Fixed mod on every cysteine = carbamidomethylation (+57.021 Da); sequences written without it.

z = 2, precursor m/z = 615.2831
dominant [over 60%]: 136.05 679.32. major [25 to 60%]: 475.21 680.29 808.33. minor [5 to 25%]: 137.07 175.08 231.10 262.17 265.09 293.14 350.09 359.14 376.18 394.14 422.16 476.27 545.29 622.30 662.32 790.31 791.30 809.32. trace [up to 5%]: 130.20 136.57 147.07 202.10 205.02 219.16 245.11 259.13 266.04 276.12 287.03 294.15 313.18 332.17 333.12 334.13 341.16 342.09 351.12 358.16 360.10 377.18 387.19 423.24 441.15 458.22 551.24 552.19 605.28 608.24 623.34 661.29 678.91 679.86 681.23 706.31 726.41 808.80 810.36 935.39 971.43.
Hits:
1) [-17.0265]-QFYEGFVNSR	very strong, 99%
Mods: cyclisation to pyroglutamate on the N-terminus
Molecular formula: C57H76N14O17
Intensity explained: 73%
Bond coverage: 8 of 9
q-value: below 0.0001
Precursor neutral mass: 1228.552 Da
Stretches of unproven order: Q1-F2
Fragment annotation:
* 175.08 = y1
* 262.17 = y2
* 376.18 = y3
* 475.21 = y4
* 622.30 = y5
* 679.32 = y6
* 808.33 = y7
* 971.43 = y8
* 259.13 = b2
* 422.16 = b3
* 551.24 = b4
* 608.24 = b5
* 245.11 = y2-NH3
* 358.16 = y3-H2O
* 359.14 = y3-NH3
* 458.22 = y4-NH3
* 605.28 = y5-NH3
* 661.29 = y6-H2O
* 662.32 = y6-NH3
* 790.31 = y7-H2O
* 231.10 = a2
* 394.14 = a3
* 136.05 = imm. Y
* 360.10 = y3-NH3 13C
* 377.18 = y3 13C
* 423.24 = b3 13C
* 476.27 = y4 13C
* 552.19 = b4 13C
* 623.34 = y5 13C

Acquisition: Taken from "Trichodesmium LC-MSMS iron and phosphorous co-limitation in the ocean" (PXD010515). Organism: Trichodesmium erythraeum IMS101. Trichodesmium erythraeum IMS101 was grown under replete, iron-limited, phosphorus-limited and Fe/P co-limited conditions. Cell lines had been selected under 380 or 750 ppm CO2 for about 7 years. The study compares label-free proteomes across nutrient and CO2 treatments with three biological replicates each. For digestion, trypsin was used. The mass spectrometer was Orbitrap Fusion. Expect fragment mass errors of up to 0.5 m/z.